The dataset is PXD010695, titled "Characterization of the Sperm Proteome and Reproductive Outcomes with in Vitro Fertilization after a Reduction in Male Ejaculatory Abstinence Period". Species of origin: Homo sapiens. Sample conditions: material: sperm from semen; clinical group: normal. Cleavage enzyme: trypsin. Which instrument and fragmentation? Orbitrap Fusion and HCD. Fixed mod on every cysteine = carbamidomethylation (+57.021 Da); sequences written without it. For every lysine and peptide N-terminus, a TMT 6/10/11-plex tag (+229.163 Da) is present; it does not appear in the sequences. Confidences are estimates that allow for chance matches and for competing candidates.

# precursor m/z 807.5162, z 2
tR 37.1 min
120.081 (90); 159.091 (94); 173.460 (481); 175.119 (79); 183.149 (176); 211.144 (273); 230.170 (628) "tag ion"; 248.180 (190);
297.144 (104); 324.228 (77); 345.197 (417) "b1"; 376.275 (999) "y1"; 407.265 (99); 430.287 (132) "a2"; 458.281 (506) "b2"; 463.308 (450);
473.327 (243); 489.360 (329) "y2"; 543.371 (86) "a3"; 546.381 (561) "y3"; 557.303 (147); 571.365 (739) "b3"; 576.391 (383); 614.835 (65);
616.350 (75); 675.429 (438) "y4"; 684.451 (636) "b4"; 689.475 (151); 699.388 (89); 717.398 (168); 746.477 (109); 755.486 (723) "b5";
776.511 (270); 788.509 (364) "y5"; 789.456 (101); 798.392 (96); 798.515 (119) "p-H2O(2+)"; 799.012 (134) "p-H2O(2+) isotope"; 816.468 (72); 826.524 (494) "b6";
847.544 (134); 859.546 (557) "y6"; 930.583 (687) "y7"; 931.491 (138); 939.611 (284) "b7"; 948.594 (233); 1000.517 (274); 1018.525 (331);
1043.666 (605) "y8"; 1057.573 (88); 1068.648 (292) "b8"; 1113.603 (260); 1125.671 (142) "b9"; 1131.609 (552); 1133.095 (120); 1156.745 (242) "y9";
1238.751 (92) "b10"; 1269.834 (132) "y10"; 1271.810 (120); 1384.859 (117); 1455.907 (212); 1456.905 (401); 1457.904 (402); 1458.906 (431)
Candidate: DLLLAALEGLK, firm, 99%
Modified residues: only the fixed ones | Formula: C69[13C]8H134N14[15N]2O20 | Matched intensity: 57% | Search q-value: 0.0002 | Protein's organism: Homo sapiens | Order not fixed by the main ion series: none